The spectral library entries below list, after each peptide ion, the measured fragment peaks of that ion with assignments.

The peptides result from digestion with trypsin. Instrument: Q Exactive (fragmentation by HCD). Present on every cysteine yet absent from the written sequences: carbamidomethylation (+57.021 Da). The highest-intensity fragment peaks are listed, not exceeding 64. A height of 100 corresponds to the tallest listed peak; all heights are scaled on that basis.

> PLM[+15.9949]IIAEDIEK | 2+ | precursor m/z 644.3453
96.773 11
101.071 27
102.055 20 E immonium
110.071 20
120.081 72
129.102 62 y1-H2O
130.086 19 y1-NH3
136.075 40
143.117 12
147.112 40 y1
155.081 11
157.133 20
169.133 15
171.112 12
173.128 30
175.118 47
183.148 100 a2
185.128 15
185.164 15
197.127 16
200.138 14
201.123 27
204.134 20
211.143 62 b2
213.159 15
215.138 20
217.117 14
228.133 16
243.133 12
258.143 14 y2-H2O
261.126 19
267.148 22
276.156 13 y2
358.178 72 b3
389.241 13 y3
444.280 18
471.262 31 b4
504.263 13 y4
536.267 12
584.348 12 b5
588.311 23
591.272 13
612.345 29 precursor-CH4SO++
633.307 15 y5
635.338 15 precursor-H2O++
704.344 53 y6
716.392 11
721.306 17
758.342 38
787.403 11
792.355 15
796.339 19
802.444 17
817.429 54 y7
820.457 12
871.426 17
879.457 12
886.496 27
899.451 13 b8
930.511 52 y8
992.481 15
1013.548 29 y9-CH4SO
1077.547 49 y9
1087.505 16
Probability correct: 99%

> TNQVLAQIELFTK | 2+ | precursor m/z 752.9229
110.071 18
120.081 90 F immonium
122.081 20
129.065 21
129.102 41 y1-H2O
130.064 20
136.075 92
143.117 31
145.096 20
147.112 41 y1
157.133 47
159.075 24
171.112 20
173.091 23
173.128 34
175.118 87
183.112 20
185.128 40
187.143 30
197.127 20
199.180 34
200.138 22
201.122 38
215.139 25
216.097 50 b2
227.175 17
228.133 32
229.117 18
230.113 23
242.112 20
242.148 28
244.091 20
246.123 19
274.116 28
286.139 19
327.128 17 b3-NH3
341.143 17
344.155 71 b3
381.173 28
395.227 26 y3
398.202 22
426.192 19 b4-NH3
443.223 42 b4
461.242 47
493.127 26
497.231 20
508.308 18 y4
515.202 17
576.270 24
635.330 19
636.362 25 y11-H2O++
672.335 47
673.323 82
699.403 30
750.428 23
782.444 37
878.483 29
898.500 74
899.517 54
949.531 79 y8
950.517 23
1062.619 100 y9
1161.683 47 y10
1162.672 31
Probability correct: 99%